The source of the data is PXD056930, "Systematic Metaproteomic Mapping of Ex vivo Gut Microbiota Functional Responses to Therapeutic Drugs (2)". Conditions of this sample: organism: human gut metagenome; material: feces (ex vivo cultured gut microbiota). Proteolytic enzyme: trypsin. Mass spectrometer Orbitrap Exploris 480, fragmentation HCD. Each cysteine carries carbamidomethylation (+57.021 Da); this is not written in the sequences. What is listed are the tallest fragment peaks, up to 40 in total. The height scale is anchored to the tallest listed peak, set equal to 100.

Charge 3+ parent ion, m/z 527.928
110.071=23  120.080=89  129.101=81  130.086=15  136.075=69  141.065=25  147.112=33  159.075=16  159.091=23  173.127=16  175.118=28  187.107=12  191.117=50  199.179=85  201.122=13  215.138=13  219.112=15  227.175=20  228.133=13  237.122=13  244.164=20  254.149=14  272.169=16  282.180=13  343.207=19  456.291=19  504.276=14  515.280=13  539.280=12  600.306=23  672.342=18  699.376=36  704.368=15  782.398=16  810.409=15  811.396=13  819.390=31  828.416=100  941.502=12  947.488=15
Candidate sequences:
#1 AFETWKDTTAQQR [90%]
Chemical formula: C69H104N20O23
Calculated mass: 1580.7583 Da
Explained intensity: 24%
Backbone bonds with an ion: 5 of 12
Precursor neutral mass: 1580.762 Da
Residues whose order the peaks leave open: A1-F2, E3-W5, T8-Q12
Fragment matches:
120.08 imm(F)
191.12 a2
819.39 y7
175.12 y1
159.09 imm(W)
219.11 b2
704.37 y6
947.49 y8
Probable co-eluting peptide: LIENEIAPR (2+), giving b2 227.18, y2 272.17, y3 343.21, y4 456.29, y6 699.38, y7 828.42, y8 941.50